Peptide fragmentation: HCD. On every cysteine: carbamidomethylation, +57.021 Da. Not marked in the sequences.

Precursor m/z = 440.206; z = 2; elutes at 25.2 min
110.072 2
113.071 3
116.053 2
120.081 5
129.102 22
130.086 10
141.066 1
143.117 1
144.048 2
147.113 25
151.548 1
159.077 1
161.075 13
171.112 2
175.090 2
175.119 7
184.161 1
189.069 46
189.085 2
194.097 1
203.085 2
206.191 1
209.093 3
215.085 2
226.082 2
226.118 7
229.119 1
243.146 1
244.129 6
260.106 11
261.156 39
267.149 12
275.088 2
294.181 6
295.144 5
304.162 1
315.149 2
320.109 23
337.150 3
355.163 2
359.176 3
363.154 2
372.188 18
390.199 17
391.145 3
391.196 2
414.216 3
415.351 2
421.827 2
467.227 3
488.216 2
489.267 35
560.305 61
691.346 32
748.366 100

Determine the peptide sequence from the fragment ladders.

The 2+ precursor ion, m/z 440.206, has neutral mass 878.397 Da.

Stepping through the y ions from the C-terminus, beginning from water plus a proton (19.018):
y1 147.113: +128.095 = K
y2 261.156: +114.043 = N
y3 390.199: +129.043 = E
y4 489.267: +99.068 = V
y5 560.305: +71.038 = A
y6 691.346: +131.041 = M
y7 748.366: +57.020 = G
What is left from the last y ion to MH+: 131.04 = M

b fragments, read from the N-terminus, starting with one proton (1.007):
b2 189.069: +188.062 = tentatively G + M, or S + T, order unknown
b3 320.109: +131.040 = M
b4 391.145: +71.036 = A

The matching sequence is MGMAVENK, which has a calculated mass of 878.399 Da.

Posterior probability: 0.99
Peaks accounted for:
m/z 147.113: y1
m/z 261.156: y2
m/z 390.199: y3
m/z 489.267: y4
m/z 560.305: y5
m/z 691.346: y6
m/z 748.366: y7
m/z 189.069: b2
m/z 320.109: b3
m/z 391.145: b4
m/z 129.102: y1-H2O
m/z 130.086: y1-NH3
m/z 243.146: y2-H2O
m/z 244.129: y2-NH3
m/z 372.188: y3-H2O
m/z 161.075: a2
m/z 363.154: a4
m/z 143.117: int AV-CO
m/z 171.112: int AV
m/z 175.090: int MA-CO
m/z 203.085: int MA
m/z 229.119: int VE
m/z 260.106: int GMA
m/z 359.176: int GMAV